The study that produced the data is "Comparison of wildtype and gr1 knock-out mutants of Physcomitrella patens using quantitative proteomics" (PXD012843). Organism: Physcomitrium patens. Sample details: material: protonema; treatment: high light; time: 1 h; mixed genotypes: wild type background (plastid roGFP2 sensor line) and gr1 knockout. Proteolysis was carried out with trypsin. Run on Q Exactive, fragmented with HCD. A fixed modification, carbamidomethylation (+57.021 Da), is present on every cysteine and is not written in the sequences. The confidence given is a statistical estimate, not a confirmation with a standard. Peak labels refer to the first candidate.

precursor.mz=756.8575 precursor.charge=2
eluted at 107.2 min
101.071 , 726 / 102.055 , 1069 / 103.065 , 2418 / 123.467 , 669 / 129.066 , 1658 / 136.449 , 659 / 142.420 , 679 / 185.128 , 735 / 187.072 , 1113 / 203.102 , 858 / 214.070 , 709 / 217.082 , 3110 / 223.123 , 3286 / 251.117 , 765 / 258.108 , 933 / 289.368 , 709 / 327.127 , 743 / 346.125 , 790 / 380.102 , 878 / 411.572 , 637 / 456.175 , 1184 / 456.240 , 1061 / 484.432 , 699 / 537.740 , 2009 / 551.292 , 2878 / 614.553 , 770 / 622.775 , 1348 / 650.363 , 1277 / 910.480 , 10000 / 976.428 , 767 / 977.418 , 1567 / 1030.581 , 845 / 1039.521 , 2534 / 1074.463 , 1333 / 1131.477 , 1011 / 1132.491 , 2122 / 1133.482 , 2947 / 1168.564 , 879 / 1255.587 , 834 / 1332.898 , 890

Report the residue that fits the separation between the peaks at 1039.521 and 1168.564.
A residue mass of 129.043, that of glutamate (E), matches the observed gap of 129.043.

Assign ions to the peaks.
551.292 -> y(4); 650.363 -> y(5); 910.480 -> y(7); 1039.521 -> y(8); 1168.564 -> y(9); 1255.587 -> y(10); 129.066 -> b(2); 258.108 -> b(3); 327.127 -> b(4)-H2O; 456.175 -> b(5)-H2O; 101.071 -> a(2); 346.125 -> internal ESE; 102.055 -> E immonium

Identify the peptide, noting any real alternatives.
1) AGESEEPYVFQTR (fairly high, 90%)

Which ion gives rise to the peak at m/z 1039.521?
m/z: 1039.521 | Ion: y(8) | Description: the last 8 residues (EPYVFQTR), charge 1+

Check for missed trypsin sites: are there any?
No.

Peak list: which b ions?
b2 and b3.

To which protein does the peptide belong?
SGT1-like protein (LOC112275288, A0A2K1IN92), residues 228 to 240.